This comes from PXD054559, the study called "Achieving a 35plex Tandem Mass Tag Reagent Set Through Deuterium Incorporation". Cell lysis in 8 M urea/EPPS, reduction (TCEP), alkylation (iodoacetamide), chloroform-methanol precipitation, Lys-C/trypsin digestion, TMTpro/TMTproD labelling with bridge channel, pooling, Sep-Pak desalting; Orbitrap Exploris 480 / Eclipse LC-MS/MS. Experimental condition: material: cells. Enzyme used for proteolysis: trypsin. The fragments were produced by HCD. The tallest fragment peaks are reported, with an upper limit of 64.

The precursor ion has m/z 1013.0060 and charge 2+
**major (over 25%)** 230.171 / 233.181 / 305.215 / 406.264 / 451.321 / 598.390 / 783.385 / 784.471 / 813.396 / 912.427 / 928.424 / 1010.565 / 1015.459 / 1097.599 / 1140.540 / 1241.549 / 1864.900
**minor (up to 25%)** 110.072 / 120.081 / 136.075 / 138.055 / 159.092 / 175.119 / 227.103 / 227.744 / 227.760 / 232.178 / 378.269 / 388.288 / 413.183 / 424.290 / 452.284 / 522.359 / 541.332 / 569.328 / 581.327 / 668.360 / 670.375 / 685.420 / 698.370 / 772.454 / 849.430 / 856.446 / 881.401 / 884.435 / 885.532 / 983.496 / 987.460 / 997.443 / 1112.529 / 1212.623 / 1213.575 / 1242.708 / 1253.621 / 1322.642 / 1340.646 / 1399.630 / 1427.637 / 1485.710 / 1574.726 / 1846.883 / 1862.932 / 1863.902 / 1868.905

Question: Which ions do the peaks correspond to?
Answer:
451.321	y1 +K[TMTpro]
598.390	y2 +F
784.471	y3 +W
1010.565	y5 +PE
1097.599	y6 +S
1212.623	y7 +D
406.264	b1 +[TMTpro]-T
569.328	b2 +Y
698.370	b3 +E
813.396	b4 +D
928.424	b5 +D
1015.459	b6 +S
1241.549	b8 +PE
1427.637	b9 +W
997.443	b6-H2O
378.269	a1
541.332	a2
670.375	a3
987.460	a6
1399.630	a9
227.103	internal PE
413.183	internal PEW
120.081	imm F
136.075	imm Y
159.092	imm W
305.215	intact tag

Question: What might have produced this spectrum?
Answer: [TMTpro]-TYEDDSPEWFK[TMTpro]
Estimated probability: 99%